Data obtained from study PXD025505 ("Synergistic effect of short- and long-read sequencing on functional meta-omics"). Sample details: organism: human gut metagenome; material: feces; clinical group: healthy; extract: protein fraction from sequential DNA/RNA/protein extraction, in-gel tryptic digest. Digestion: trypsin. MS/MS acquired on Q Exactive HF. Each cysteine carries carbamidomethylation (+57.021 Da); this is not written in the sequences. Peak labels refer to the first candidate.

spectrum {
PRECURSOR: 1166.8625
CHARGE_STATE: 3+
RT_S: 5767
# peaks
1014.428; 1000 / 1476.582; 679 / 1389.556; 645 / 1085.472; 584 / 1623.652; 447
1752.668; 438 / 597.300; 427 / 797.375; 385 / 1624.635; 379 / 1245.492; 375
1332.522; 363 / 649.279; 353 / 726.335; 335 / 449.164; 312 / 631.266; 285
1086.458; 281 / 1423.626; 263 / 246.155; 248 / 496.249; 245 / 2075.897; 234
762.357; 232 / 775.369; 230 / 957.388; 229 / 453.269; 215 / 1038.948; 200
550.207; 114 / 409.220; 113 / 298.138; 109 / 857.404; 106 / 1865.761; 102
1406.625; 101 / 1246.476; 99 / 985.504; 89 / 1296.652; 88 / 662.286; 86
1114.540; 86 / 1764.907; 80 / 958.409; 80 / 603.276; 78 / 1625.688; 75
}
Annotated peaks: 1014.428 -> y9, 1476.582 -> y14, 1389.556 -> y13, 1085.472 -> y10, 1623.652 -> y15, 1752.668 -> y16, 597.300 -> y5, 797.375 -> y7, 1245.492 -> y11, 1332.522 -> y12, 649.279 -> b6, 726.335 -> y6, 449.164 -> b4, 631.266 -> b6-H2O, 1423.626 -> b13, 246.155 -> y2, 496.249 -> y4, 2075.897 -> y19, 762.357 -> b7, 957.388 -> y8, 453.269 -> internal PLLE, 550.207 -> b5, 409.220 -> y3, 1865.761 -> y17, 1406.625 -> b13-NH3
Assignment: FADDTVIGSQFNQPLLEFSGSCAGCAETSYAR 0.99
Monoisotopic mass: 3497.5504 Da | Share of listed intensity explained: 81% | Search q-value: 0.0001 | Neutral mass: 3497.566 Da | Stretches of unproven order: F1-D4, G8-Q13, P14-L15, A31-R32